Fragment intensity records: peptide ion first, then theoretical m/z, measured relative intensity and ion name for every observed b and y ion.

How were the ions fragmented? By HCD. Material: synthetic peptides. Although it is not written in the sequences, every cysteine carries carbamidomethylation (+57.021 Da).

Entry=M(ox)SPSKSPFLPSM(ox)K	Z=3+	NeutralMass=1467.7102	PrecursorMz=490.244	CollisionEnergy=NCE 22
Mass|Relative intensity|annotation
147.113|0.006|y1
235.075|0.324|b2
239.620|0.226|y4++
294.148|0.011|y2
296.162|0.062|y5++
317.647|0.007|b6++
332.127|0.010|b3
366.173|0.072|b7++
381.180|0.021|y3
418.223|0.088|y7++
419.159|0.007|b4
439.707|0.111|b8++
461.739|0.023|y8++
478.233|0.925|y4
496.250|0.212|b9++
525.786|0.012|y9++
544.776|0.005|b10++
547.254|0.014|b5
569.302|0.030|y10++
591.317|0.135|y5
617.829|1.000|y11++
634.286|0.040|b6
661.345|0.102|y12++
738.385|0.041|y6
835.438|0.036|y7
878.408|0.182|b8
922.470|0.018|y8
991.492|0.049|b9
//

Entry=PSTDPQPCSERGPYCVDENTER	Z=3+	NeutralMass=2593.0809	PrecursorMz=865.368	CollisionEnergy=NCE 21
Mass|Relative intensity|annotation
185.092|0.112|b2
286.140|0.035|b3
401.167|0.818|b4
626.278|0.158|b6
628.272|0.021|b11++
648.295|0.065|y5
748.333|0.032|y12++
856.371|0.145|y14++
973.904|0.047|b17++
984.912|0.418|y16++
1048.942|0.025|y17++
1097.468|1.000|y18++
1154.981|0.096|y19++
1205.505|0.102|y20++
1249.021|0.070|y21++
//

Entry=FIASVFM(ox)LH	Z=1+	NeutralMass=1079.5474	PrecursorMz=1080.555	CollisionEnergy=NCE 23
Mass|Relative intensity|annotation
156.077|0.068|y1
416.196|0.403|y3
563.265|0.652|y4
662.333|0.131|y5
665.366|0.125|b6
749.365|0.364|y6
812.401|0.595|b7
820.402|0.451|y7
925.485|1.000|b8
//

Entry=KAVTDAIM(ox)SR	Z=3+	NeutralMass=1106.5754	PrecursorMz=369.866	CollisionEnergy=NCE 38
Mass|Relative intensity|annotation
175.119|1.000|y1
200.139|0.173|b2
258.145|0.034|b5++
261.639|0.041|y4++
262.151|0.633|y2
297.157|0.033|y5++
299.208|0.290|b3
400.255|0.136|b4
409.186|0.960|y3
515.282|0.417|b5
522.270|0.155|y4
586.320|0.222|b6
593.308|0.021|y5
699.404|0.021|b7
//

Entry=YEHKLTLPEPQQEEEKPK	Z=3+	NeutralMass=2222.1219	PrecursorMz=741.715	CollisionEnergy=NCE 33
Mass|Relative intensity|annotation
147.113|0.391|y1
244.166|1.000|y2
293.113|0.105|b2
372.261|0.208|y3
430.172|0.506|b3
443.245|0.073|b7++
501.303|0.174|y4
556.293|0.146|b9++
556.783|0.993|y9++
558.267|0.300|b4
630.346|0.197|y5
669.830|0.233|y11++
671.351|0.310|b5
732.878|0.363|b12++
759.388|0.306|y6
772.399|0.287|b6
885.483|0.442|b7
887.447|0.477|y7
1015.505|0.190|y8
1111.578|0.284|b9
1112.558|0.899|y9
1241.601|0.046|y10
1338.654|0.157|y11
//

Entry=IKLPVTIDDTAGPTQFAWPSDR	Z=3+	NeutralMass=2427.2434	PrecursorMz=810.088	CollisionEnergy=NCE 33
Mass|Relative intensity|annotation
175.119|0.176|y1
237.619|0.028|y4++
242.186|0.128|b2
290.146|0.020|y2
330.659|0.023|y5++
355.270|0.111|b3
366.177|0.029|y6++
377.178|0.053|y3
383.265|0.017|b7++
474.231|1.000|y4
551.392|0.036|b5
602.791|0.046|y10++
652.439|0.028|b6
660.310|0.382|y5
711.896|0.013|b14++
731.347|0.447|y6
765.523|0.034|b7
775.925|0.012|b15++
849.459|0.016|b16++
878.416|0.372|y7
995.577|0.016|b9
1006.474|0.115|y8
1096.625|0.021|b10
1107.522|0.064|y9
1167.662|0.040|b11
1204.575|0.072|y10
1224.683|0.079|b12
1261.596|0.083|y11
1332.633|0.024|y12
1422.784|0.015|b14
//

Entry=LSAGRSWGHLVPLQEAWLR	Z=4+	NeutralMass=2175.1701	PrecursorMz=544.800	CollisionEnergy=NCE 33
Mass|Relative intensity|annotation
175.119|0.153|y1
201.123|0.071|b2
237.645|0.015|y3++
273.163|0.011|y4++
288.203|0.142|y2
355.858|0.012|b10+++
388.881|0.061|b11+++
401.714|0.008|y6++
421.232|0.015|b12+++
474.282|0.425|y3
476.741|0.580|b9++
506.782|0.046|y8++
533.283|0.656|b10++
545.319|0.724|y4
582.817|1.000|b11++
631.344|0.150|b12++
674.362|0.632|y5
687.886|0.230|b13++
751.915|0.072|b14++
802.421|0.156|y6
815.416|0.032|b8
816.436|0.049|b15++
915.505|0.023|y7
952.475|0.058|b9
1012.557|0.059|y8
1065.559|0.042|b10
1164.627|0.159|b11
//

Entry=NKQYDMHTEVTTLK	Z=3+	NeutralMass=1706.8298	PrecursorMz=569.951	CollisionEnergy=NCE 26
Mass|Relative intensity|annotation
147.113|0.257|y1
243.145|0.193|b2
260.197|0.029|y2
371.204|0.119|b3
396.229|0.130|y7++
459.200|0.185|b7++
462.292|0.082|y4
464.759|0.167|y8++
509.724|0.091|b8++
530.279|1.000|y9++
534.267|0.036|b4
587.792|0.053|y10++
623.780|0.085|b10++
649.294|0.480|b5
669.324|0.578|y11++
690.403|0.133|y6
724.827|0.945|b12++
733.353|0.767|y12++
780.334|0.121|b6
781.369|0.119|b13++
791.451|0.530|y7
797.401|0.110|y13++
928.510|0.045|y8
//

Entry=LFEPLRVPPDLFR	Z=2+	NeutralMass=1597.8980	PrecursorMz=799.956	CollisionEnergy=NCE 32
Mass|Relative intensity|annotation
175.119|0.407|y1
261.160|0.249|b2
322.187|0.039|y2
390.202|0.034|b3
435.271|1.000|y3
500.290|0.028|y8++
605.359|0.551|y10++
647.351|0.024|y5
669.880|0.025|y11++
744.404|0.418|y6
756.440|0.105|b6
843.472|0.130|y7
855.509|0.114|b7
1164.641|0.671|b10
1277.725|0.068|b11
1424.794|0.068|b12
//

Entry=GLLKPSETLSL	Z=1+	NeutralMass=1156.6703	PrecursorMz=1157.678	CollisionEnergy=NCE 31
Mass|Relative intensity|annotation
171.113|0.233|b2
284.197|0.318|b3
509.345|0.146|b5
596.377|0.113|b6
725.419|0.155|b7
746.393|1.000|y7
826.467|0.146|b8
874.488|0.261|y8
939.551|0.099|b9
//

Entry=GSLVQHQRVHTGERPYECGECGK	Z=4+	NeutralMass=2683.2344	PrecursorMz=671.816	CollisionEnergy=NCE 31
Mass|Relative intensity|annotation
145.061|0.047|b2
147.113|0.095|y1
204.134|0.140|y2
258.145|0.227|b3
357.213|0.109|b4
364.165|0.147|y3
453.749|0.091|b8++
503.283|0.060|b9++
529.282|0.025|b14+++
550.229|0.027|y5
560.568|0.043|y14+++
571.812|0.087|b10++
622.331|0.089|b6
622.336|0.089|b11++
628.263|0.037|y10++
645.625|0.124|y16+++
659.001|0.036|b17+++
688.311|0.312|y17+++
710.260|0.033|y6
721.295|0.073|y12++
731.352|0.068|b19+++
733.997|0.640|y18+++
771.819|0.166|y13++
774.366|0.124|b20+++
776.683|1.000|y19+++
809.706|0.663|y20+++
827.710|0.049|b21+++
840.349|0.117|y14++
847.401|0.224|y21+++
889.883|0.059|y15++
//